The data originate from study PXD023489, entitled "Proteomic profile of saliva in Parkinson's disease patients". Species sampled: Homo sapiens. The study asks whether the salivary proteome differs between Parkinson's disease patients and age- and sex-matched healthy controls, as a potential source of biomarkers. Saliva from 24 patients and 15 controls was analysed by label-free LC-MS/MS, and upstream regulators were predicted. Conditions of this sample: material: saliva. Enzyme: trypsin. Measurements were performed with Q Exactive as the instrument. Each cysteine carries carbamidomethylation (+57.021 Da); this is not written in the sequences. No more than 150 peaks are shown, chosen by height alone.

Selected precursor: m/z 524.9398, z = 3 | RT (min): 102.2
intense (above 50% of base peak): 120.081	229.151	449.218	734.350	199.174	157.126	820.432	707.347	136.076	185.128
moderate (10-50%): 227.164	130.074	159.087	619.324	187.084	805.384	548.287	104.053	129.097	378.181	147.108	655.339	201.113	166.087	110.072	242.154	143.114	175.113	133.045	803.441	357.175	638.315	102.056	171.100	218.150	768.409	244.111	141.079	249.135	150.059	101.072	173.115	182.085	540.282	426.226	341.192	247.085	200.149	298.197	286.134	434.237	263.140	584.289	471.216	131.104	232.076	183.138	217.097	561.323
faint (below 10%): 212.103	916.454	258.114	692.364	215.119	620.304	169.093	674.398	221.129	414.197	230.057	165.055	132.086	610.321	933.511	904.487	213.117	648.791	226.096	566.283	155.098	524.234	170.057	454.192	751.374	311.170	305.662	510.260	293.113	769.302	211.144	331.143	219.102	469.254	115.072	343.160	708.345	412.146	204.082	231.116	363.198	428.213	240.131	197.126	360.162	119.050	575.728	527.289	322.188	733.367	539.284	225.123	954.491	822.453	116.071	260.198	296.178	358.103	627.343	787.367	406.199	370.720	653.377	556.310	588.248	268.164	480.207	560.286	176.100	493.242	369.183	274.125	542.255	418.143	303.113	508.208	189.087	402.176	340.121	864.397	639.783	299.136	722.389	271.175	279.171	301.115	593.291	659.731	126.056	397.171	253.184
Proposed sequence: ALLQDNIADAVACAK (prob. 99%)
Elemental formula: C66H113N19O23S; Mass error: -0.1 ppm; Bond coverage: 9 of 14; Protein: Lysozyme C (LYZ, P61626); Position in protein: 101-115; Observed mass: 1571.798 Da; Specificity: one end was not made by the enzyme; Order not shown by the fragments: A1-L2, L3-N6, A14-K15
Fragment matches:
immonium Q	101.072
b2	185.128
y2	218.150
internal-ACA	303.113
internal-VAC	331.143
internal-DNI	343.160
internal-LQD	357.175
y3	378.181
internal-DNIA	414.197
y4	449.218
y5	548.287
y6	619.324
a6	627.343
b6	655.339
y7	734.350
y8	805.384
b9	954.491